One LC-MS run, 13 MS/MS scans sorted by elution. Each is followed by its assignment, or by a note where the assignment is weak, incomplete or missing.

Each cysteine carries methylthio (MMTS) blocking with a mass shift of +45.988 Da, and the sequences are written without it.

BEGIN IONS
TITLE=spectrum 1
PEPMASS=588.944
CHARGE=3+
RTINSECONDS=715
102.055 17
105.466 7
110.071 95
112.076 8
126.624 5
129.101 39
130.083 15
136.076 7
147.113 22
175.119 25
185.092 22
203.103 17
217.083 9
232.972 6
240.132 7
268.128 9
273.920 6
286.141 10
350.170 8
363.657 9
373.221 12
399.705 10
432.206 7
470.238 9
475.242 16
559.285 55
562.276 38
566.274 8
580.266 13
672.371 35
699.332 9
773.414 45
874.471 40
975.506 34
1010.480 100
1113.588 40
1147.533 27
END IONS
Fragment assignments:
| m/z | ion |
|---|---|
| 175.119 | y1 +R |
| 475.242 | y3 +YH |
| 562.276 | y4 +S |
| 699.332 | y5 +H |
| 350.170 | y5(2+) |
| 399.705 | y6(2+) +V |
| 1010.480 | y8 +PD |
| 1147.533 | y9 +H |
| 102.055 | a1 |
| 217.083 | internal TD |
| 110.071 | imm(H) |
| 136.076 | imm(Y) |
Best match: EGTDTLHPDVHSYHR via the M+1 peak (prob. 99%)
Calculated mass: 1762.8023 Da
Residues whose order the peaks leave open: E1-L6, P8-D9, Y13-H14

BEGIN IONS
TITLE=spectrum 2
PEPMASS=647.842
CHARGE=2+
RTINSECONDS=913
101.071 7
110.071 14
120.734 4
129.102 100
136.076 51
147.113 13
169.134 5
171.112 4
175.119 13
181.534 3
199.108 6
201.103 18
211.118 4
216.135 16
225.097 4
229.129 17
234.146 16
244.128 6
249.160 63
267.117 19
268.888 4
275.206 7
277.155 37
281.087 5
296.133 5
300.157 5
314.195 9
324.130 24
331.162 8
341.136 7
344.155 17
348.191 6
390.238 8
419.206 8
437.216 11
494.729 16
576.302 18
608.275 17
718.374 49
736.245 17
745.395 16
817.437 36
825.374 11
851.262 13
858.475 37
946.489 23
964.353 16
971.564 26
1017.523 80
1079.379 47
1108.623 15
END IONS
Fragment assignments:
| m/z | ion |
|---|---|
| 147.113 | y1 +K |
| 275.206 | y2 +K |
| 390.238 | y3 +D |
| 817.437 | y8 |
| 946.489 | y9 +E |
| 1017.523 | y10 +A |
| 277.155 | b2 +YL |
| 348.191 | b3 +A |
| 576.302 | b5 +EV |
| 718.374 | b7 +AA |
| 129.102 | y1-18 |
| 249.160 | a2 |
| 300.157 | internal AEV |
| 136.076 | imm(Y) |
Best match: YLAEVAAGEDKK via the M+1 peak (prob. 95%); YLAEVAEGDAKK via the M+1 peak (prob. 5%)
Another sequence also explains some of the peaks.
Calculated mass: 1292.6612 Da
Residues whose order the peaks leave open: Y1-L2, G8-E9

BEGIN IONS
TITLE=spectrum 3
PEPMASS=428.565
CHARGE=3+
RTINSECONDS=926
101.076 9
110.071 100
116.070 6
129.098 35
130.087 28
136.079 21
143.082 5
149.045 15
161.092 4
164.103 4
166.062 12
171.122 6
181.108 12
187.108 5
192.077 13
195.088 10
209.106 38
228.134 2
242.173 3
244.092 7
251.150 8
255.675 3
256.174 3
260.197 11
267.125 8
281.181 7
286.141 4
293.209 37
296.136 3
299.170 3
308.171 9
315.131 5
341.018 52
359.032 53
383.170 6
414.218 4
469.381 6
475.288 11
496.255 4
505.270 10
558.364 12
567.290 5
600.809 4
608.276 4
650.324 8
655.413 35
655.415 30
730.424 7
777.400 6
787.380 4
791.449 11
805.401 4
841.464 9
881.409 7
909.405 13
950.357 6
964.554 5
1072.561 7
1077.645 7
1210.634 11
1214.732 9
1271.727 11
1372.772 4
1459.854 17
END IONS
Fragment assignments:
| m/z | ion |
|---|---|
| 260.197 | y2 +IK |
| 255.675 | y4(2+) +HL |
| 730.424 | y6 +GY |
| 1072.561 | y9 +VDQ |
| 209.106 | b2 +AH |
| 308.171 | b3 +V |
| 608.276 | b6 +DQG |
| 130.087 | y1-17 |
| 841.464 | y7-17 |
| 267.125 | b5-18(2+) |
| 181.108 | a2 |
| 110.071 | imm(H) |
| 256.174 | y4(2+) 13C |
Best match: AHVDQGYHLIK via the M+3 peak (prob. 98%)
Calculated mass: 1279.6673 Da
Residues whose order the peaks leave open: A1-H2, D4-Q5, H8-L9, I10-K11

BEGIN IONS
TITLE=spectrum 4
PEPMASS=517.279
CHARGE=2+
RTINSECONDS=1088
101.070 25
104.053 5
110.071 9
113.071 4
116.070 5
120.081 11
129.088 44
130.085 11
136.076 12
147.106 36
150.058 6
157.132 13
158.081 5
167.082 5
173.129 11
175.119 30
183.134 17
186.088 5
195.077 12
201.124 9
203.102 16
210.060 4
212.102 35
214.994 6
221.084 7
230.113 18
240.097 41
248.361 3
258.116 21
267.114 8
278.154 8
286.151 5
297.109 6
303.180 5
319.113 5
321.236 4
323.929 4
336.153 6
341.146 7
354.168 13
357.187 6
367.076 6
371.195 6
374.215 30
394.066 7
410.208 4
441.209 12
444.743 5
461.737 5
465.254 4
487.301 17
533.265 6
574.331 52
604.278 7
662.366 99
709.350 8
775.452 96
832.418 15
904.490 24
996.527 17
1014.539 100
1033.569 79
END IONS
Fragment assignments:
| m/z | ion |
|---|---|
| 175.119 | y1 +R |
| 303.180 | y2 +Q |
| 374.215 | y3 +A |
| 487.301 | y4 +I |
| 574.331 | y5 +S |
| 371.195 | b3 +QEL |
| 286.151 | y2-17 |
| 357.187 | y3-17 |
| 240.097 | b2-18 |
| 354.168 | b3-17 |
| 101.070 | a1 |
| 230.113 | a2 |
Best match: QELSSIAQR via the M+2 peak (prob. 99%)
Calculated mass: 1030.5407 Da
Residues whose order the peaks leave open: Q1-L3

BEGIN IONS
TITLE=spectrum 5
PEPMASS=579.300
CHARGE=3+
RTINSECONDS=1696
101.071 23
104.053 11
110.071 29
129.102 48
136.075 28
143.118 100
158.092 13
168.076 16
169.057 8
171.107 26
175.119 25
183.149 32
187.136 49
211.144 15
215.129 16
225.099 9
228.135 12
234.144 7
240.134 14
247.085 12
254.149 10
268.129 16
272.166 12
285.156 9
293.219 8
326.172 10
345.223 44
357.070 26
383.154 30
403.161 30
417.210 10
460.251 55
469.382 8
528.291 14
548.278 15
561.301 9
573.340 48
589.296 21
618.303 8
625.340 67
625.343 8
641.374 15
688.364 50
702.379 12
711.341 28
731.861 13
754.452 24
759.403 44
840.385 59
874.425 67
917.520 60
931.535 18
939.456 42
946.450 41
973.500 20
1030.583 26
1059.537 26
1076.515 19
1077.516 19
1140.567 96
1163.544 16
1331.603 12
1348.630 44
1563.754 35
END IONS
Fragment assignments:
| m/z | ion |
|---|---|
| 175.119 | y1 +R |
| 548.278 | y5 |
| 711.341 | y6 +Y |
| 840.385 | y7 +E |
| 939.456 | y8 +V |
| 1076.515 | y9 +H |
| 1163.544 | y10 +S |
| 1348.630 | y12 +NA |
| 158.092 | y1-17 |
| 1331.603 | y12-17 |
| 254.149 | b3-18 |
| 143.118 | a2 |
| 110.071 | imm(H) |
| 136.075 | imm(Y) |
| 1077.516 | y9 13C |
Best match: GITINASHVEYSTANR via the M+3 peak (prob. 90%)
Calculated mass: 1731.8540 Da
Residues whose order the peaks leave open: G1-I4, N5-A6, S12-N15

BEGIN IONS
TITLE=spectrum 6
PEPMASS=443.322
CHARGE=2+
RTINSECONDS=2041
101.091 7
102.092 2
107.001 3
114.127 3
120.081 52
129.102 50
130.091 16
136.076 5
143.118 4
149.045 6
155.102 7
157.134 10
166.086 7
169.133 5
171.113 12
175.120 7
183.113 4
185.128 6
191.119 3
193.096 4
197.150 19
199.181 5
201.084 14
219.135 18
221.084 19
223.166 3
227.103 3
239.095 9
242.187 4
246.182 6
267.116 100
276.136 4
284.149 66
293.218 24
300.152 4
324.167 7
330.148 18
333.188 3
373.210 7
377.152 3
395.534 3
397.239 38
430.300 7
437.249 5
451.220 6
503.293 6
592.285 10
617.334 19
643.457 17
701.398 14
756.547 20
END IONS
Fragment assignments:
| m/z | ion |
|---|---|
| 246.182 | y2 +VK |
| 430.300 | y4 +AL |
| 242.187 | b2 +KL |
| 129.102 | y1-18 |
Best match: KLLVALVK via the M+2 peak (prob. 30%)

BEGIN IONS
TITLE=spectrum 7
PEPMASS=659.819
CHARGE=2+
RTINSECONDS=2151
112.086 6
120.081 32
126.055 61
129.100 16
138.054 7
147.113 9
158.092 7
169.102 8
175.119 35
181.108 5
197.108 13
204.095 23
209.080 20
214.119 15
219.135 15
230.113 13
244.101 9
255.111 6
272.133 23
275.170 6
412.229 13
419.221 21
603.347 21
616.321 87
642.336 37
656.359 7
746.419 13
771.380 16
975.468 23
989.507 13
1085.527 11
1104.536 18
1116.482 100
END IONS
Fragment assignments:
| m/z | ion |
|---|---|
| 147.113 | y1 +K |
| 275.170 | y3 +AG |
| 412.229 | y4 +H |
| 656.359 | y6 +LM |
| 771.380 | y7 +D |
| 975.468 | y9 +GF |
| 214.119 | b2 +VN |
| 129.100 | y1-18 |
| 120.081 | imm(F) |
Best match: VNEGFDLMHAGK via the M+1 peak (prob. 99%)
Calculated mass: 1316.6183 Da
Residues whose order the peaks leave open: V1-N2, G4-F5, L7-M8, A10-G11

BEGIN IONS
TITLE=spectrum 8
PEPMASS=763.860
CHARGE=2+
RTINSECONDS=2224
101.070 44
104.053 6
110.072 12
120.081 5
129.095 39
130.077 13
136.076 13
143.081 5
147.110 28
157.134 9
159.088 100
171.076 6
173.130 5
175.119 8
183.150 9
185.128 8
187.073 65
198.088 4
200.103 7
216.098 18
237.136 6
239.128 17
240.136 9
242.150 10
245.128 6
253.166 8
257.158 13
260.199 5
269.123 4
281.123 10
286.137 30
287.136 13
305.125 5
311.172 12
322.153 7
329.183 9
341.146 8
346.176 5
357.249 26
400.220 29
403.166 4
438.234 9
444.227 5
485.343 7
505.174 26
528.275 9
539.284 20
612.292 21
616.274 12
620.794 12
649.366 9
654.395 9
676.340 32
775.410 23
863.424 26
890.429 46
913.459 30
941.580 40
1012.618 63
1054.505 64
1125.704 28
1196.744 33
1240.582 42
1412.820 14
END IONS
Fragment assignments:
| m/z | ion |
|---|---|
| 147.110 | y1 +K |
| 438.234 | y3 +YQ |
| 539.284 | y4 +T |
| 676.340 | y5 +H |
| 775.410 | y6 +V |
| 890.429 | y7 +D |
| 187.073 | b2 +GE |
| 286.137 | b3 +V |
| 257.158 | y2-18 |
| 101.070 | imm(Q) |
| 110.072 | imm(H) |
| 136.076 | imm(Y) |
Best match: GEVWYDVHTYQK via the M+2 peak (prob. 99%)
Calculated mass: 1523.7045 Da
Residues whose order the peaks leave open: G1-E2, W4-Y5, Y10-Q11

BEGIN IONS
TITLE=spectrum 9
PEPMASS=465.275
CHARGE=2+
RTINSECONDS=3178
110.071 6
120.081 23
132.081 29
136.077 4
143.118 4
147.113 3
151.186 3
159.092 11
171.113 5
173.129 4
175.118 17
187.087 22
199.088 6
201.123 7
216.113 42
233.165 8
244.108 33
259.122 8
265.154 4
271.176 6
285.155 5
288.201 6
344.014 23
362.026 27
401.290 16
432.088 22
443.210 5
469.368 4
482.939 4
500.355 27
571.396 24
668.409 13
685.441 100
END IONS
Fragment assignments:
| m/z | ion |
|---|---|
| 175.118 | y1 +R |
| 288.201 | y2 +L |
| 401.290 | y3 +L |
| 500.355 | y4 +V |
| 571.396 | y5 +A |
| 685.441 | y6 +N |
| 244.108 | b2 +GW |
| 271.176 | y2-17 |
| 668.409 | y6-17 |
| 216.113 | a2 |
| 143.118 | internal AV-28 |
| 171.113 | internal AV |
| 285.155 | internal NAV |
| 159.092 | imm(W) |
Best match: GWNAVLLR via the M+1 peak (prob. 99%)
Calculated mass: 927.5290 Da
Residues whose order the peaks leave open: G1-W2

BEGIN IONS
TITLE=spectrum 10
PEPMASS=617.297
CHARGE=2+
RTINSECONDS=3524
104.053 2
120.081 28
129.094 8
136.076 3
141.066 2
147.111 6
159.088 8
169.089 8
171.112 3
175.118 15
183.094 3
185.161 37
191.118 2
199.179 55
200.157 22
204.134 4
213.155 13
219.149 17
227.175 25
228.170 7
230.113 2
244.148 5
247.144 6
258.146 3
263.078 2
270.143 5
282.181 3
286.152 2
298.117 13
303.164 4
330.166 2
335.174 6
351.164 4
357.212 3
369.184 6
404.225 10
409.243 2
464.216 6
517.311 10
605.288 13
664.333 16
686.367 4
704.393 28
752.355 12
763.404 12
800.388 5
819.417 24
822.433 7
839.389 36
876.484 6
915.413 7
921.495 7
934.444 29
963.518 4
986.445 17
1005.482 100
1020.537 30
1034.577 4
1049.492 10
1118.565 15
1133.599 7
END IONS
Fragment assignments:
| m/z | ion |
|---|---|
| 147.111 | y1 +K |
| 409.243 | y3 +YV |
| 800.388 | y6 +FED |
| 915.413 | y7 +D |
| 986.445 | y8 +A |
| 247.144 | b2 +VF |
| 228.170 | y2-18 |
| 219.149 | a2 |
| 120.081 | imm(F) |
| 136.076 | imm(Y) |
Best match: VFADFEDYVK via the M+1 peak (prob. 75%)

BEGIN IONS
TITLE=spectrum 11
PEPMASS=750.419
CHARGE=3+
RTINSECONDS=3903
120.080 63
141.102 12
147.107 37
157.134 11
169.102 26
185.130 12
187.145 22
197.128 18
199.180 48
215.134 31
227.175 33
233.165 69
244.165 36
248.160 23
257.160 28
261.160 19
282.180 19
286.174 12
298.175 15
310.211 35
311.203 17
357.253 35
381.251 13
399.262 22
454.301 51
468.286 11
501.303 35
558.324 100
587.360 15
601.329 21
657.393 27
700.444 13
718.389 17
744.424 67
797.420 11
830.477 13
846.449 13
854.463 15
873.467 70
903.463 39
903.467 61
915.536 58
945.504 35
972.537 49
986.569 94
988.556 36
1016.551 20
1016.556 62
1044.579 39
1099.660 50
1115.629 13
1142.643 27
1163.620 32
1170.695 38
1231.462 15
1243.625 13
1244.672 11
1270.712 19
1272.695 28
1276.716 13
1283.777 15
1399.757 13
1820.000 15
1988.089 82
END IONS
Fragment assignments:
| m/z | ion |
|---|---|
| 248.160 | y2 +TK |
| 501.303 | y5 +PGV |
| 558.324 | y6 +G |
| 657.393 | y7 +V |
| 744.424 | y8 +S |
| 873.467 | y9 +E |
| 972.537 | y10 +V |
| 1142.643 | y12 +GI |
| 1270.712 | y14 +GA |
| 1399.757 | y15 +E |
| 797.420 | y17(2+) +GH |
| 1820.000 | y19 +IL |
| 1988.089 | y21 +PA |
| 261.160 | b2 +LF |
| 1163.620 | b12 |
| 1276.716 | b13 +I |
| 233.165 | a2 |
| 282.180 | internal PAI |
| 120.080 | imm(F) |
Best match: LFPAILGHEGAGIVESVGPGVTK via the M+1 peak (prob. 99%)
Calculated mass: 2247.2263 Da
Residues whose order the peaks leave open: L1-F2, P3-A4, G7-H8, G10-A11, P19-V21, T22-K23

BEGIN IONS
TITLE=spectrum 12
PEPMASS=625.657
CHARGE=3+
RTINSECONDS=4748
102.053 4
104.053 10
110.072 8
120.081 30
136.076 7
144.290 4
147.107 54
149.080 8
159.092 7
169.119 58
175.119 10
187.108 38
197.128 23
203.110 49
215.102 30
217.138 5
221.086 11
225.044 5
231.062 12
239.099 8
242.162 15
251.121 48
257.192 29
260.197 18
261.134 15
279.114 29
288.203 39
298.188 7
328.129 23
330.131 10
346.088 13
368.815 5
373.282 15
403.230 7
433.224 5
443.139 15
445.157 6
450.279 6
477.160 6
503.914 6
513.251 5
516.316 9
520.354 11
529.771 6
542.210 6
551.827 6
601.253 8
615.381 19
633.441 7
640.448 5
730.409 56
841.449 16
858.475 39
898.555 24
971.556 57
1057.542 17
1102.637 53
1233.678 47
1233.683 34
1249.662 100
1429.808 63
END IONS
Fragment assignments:
| m/z | ion |
|---|---|
| 260.197 | y2 +LK |
| 373.282 | y3 +L |
| 520.354 | y4 +F |
| 633.441 | y5 +L |
| 898.555 | y7 +HQ |
| 1102.637 | y9 +GF |
| 551.827 | y9(2+) |
| 1233.683 | y10 +M |
| 1429.808 | y12 +PV |
| 215.102 | b2 +VD |
| 330.131 | b3 +D |
| 445.157 | b4 +D |
| 542.210 | b5 +P |
| 187.108 | a2 |
| 346.088 | internal DDD |
| 443.139 | internal DDDP |
| 104.053 | imm(M) |
| 110.072 | imm(H) |
| 120.081 | imm(F) |
Best match: VDDDPVMGFHQLFLLK via the M+1 peak (prob. 99%)
Calculated mass: 1872.9444 Da
Residues whose order the peaks leave open: V1-D2, G8-F9, H10-Q11, L15-K16

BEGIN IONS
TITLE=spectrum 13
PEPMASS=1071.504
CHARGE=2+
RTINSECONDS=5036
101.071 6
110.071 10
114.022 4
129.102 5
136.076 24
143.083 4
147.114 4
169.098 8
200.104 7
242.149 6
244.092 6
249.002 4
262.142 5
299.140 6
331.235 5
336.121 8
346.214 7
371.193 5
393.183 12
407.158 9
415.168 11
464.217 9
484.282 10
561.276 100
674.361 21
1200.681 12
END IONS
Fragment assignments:
| m/z | ion |
|---|---|
| 147.114 | y1 +K |
| 262.142 | y2 +D |
| 393.183 | y3 +M |
| 464.217 | y4 +A |
| 561.276 | y5 +P |
| 674.361 | y6 +I |
| 143.083 | b2 +AA |
| 200.104 | b3 +G |
| 129.102 | y1-18 |
| 169.098 | internal PA |
| 336.121 | internal GYD |
| 407.158 | internal AGYD |
| 415.168 | internal PAMD |
| 136.076 | imm(Y) |
Best match: AAGYDLYSAYDYIIPAMDK via the M+2 peak (prob. 90%)
Calculated mass: 2138.9871 Da
Residues whose order the peaks leave open: Y4-I13

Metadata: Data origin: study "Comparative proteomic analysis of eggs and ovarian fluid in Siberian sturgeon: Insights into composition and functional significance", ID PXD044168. Sample species: Acipenser baerii. Comparative proteomic study of eggs and ovarian fluid collected from the same five hormonally stimulated Siberian sturgeon females in the spawning season. The aim was to characterise the protein composition of both materials and identify differentially abundant proteins and their functions. The protein sample was treated with trypsin for digestion. Tandem mass spectra were obtained on Orbitrap Exploris 480.